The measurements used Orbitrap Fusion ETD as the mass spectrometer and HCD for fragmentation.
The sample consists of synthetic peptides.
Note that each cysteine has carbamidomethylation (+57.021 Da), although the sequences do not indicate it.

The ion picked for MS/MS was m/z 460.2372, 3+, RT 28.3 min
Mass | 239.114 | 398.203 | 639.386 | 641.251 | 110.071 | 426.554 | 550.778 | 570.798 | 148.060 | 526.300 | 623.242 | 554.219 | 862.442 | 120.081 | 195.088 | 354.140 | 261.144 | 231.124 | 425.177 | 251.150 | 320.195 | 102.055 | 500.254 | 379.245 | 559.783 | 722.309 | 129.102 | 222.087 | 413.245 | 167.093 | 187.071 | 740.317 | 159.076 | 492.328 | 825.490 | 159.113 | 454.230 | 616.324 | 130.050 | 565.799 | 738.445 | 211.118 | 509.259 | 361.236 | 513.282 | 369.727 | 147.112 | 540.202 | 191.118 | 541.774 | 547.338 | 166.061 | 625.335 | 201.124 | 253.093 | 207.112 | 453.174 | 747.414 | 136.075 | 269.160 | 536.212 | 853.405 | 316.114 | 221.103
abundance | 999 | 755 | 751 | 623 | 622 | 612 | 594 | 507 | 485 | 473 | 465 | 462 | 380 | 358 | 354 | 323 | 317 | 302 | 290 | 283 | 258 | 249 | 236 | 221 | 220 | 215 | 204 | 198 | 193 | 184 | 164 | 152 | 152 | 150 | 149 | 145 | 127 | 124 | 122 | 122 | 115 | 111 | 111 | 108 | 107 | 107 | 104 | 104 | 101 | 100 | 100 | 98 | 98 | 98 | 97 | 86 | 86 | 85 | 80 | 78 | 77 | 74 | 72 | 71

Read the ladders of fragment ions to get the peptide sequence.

The precursor is at m/z 460.2372, its charge is 3+, and its neutral mass is 1377.690 Da.

Reading the y ions from the C-terminus, with water plus a proton (19.018) as the start:
y1 148.060: +129.042 = E
y2 261.144: +113.084 = L/I
y3 398.203: +137.059 = H
y4 526.300: +128.097 = K
y5 639.386: +113.086 = L/I
y6 738.445: +99.059 = V
y7 825.490: +87.045 = S
Gap between the last y ion and the whole peptide (MH+): 553.21 = a gap, left open

Series: b; read from: N-terminus; start: a proton (1.007):
b2 239.114: +238.107 = maybe H + T; order not shown
b3 354.140: +115.026 = D
b4 425.177: +71.037 = A
b5 554.219: +129.042 = E
b6 641.251: +87.032 = S
b7 740.317: +99.066 = V
b8 853.405: +113.088 = L/I

Reading, N- to C-terminus: <238.107>DAESVLKHLE (unresolved stretches are given as masses). Any L could be I.

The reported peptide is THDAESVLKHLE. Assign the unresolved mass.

Gap 238.107 -> TH (238.107)
Its calculated mass is 1377.689 Da, and the precursor gives 1377.690.

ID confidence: high, 99%
Matched peaks: y1 (148.060), y2 (261.144), y3 (398.203), y4 (526.300), y5 (639.386), y5^2 (320.195), y6 (738.445), y6^2 (369.727), y7 (825.490), y7^2 (413.245), y9^2 (513.282), y10^2 (570.798), y11^3 (426.554), b2 (239.114), b3 (354.140), b4 (425.177), b5 (554.219), b6 (641.251), b7 (740.317), b8 (853.405), b10^2 (559.783), b11^2 (616.324), y1-H2O (130.050), b2-H2O (221.103), b5-H2O (536.212), b6-H2O (623.242), b7-H2O (722.309), b10-H2O^2 (550.778), a2 (211.118), precursor-H2O^3 (454.230), int DA-CO (159.076), int DA (187.071), int HL (251.150), int HD (253.093), int DAE (316.114), int LKH (379.245), int HDAE (453.174), int LKHL (492.328), E immonium (102.055), H immonium (110.071)